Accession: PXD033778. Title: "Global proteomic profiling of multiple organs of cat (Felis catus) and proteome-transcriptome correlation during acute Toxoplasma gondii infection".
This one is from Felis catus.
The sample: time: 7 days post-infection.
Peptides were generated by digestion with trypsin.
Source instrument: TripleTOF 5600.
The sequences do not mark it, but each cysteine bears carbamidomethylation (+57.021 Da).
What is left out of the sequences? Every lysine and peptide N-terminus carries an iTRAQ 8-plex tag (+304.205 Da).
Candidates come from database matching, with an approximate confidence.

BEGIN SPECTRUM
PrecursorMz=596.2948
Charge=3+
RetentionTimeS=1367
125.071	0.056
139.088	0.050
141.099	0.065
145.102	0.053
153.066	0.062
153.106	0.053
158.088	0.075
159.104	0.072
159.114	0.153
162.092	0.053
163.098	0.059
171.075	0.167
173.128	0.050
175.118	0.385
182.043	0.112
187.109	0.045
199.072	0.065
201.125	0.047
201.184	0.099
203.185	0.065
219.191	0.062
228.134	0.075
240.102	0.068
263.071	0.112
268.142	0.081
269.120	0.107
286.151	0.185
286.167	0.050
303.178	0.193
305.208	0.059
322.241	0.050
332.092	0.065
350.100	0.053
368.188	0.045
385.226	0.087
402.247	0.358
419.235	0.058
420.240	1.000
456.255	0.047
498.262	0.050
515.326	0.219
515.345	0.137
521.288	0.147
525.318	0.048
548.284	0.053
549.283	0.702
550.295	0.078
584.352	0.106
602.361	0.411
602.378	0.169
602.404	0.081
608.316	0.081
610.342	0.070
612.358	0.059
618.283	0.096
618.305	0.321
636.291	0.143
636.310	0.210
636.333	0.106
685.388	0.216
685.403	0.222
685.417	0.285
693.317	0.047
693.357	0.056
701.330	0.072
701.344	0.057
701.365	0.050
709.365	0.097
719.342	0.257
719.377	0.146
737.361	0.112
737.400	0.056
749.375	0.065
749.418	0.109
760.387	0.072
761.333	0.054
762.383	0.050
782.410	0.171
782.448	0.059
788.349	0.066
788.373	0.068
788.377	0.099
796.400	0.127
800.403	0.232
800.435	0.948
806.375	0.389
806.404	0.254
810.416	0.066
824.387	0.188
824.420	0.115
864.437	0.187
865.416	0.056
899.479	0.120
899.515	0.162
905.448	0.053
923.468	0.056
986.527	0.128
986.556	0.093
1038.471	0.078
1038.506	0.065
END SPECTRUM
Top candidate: DESTSVDM[Oxidation]SLVQR
P(correct): 99%
Elemental formula: C65[13C]7H123N20[15N]O29S | Monoisotopic mass: 1785.8721 Da | Matched intensity: 51% | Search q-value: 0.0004 | Source protein: Annexin (ANXA11, A0ABI7Z3U0) | Species: Felis catus | Precursor neutral mass: 1785.863 Da | Order taken from the database: none
Peaks accounted for: {"159.114": "SV-CO internal", "173.128": "SL-CO internal", "175.118": "y1", "187.109": "SV internal", "201.125": "SL internal", "228.134": "VQ internal", "263.071": "DM[Oxidation] internal", "286.151": "y2-NH3", "303.178": "y2", "332.092": "DM[Oxidation]S-H2O internal", "350.100": "DM[Oxidation]S internal", "385.226": "y3-NH3", "402.247": "y3", "420.240": "b1", "515.326": "y4", "521.288": "a2", "549.283": "b2", "584.352": "y5-H2O", "602.361": "y5", "608.316": "a3", "618.305": "b3-H2O", "636.310": "b3", "685.403": "y6-CH4SO", "709.365": "a4", "719.342": "b4-H2O", "737.361": "b4", "796.400": "a5", "806.375": "b5-H2O", "824.387": "b5", "864.437": "y7", "905.448": "b6-H2O", "923.468": "b6", "986.527": "y9-CH4SO", "1038.506": "b7"}